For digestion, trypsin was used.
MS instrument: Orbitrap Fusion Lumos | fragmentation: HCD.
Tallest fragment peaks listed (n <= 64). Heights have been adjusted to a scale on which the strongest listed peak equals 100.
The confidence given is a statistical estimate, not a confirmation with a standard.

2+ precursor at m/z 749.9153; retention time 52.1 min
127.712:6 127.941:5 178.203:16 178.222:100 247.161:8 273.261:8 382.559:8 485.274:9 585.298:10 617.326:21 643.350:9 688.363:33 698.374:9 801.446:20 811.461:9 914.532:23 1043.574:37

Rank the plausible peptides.
VGGK(+114.04)ELLADQNLK - confident, 99%

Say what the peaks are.
- y(9), 1043.574
- y(6), 688.363
- y(8), 914.532
- y(5), 617.326
- y(7), 801.446
- b(5), 585.298
- b(7), 811.461
- b(6), 698.374
- y(4)-NH3, 485.274
- y(10)^2+, 643.350

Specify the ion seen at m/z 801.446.
The identity of the m/z 801.446 peak is y(7): the last 7 residues (LADQNLK), charge 1+.

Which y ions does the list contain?
y5, y6, y7, y8, y9 and y10.

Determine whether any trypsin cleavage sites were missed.
Missed cleavages: none.

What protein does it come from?
Ribosomal RNA processing protein 1 homolog B (RRP1B, Q14684), residues 179 to 191.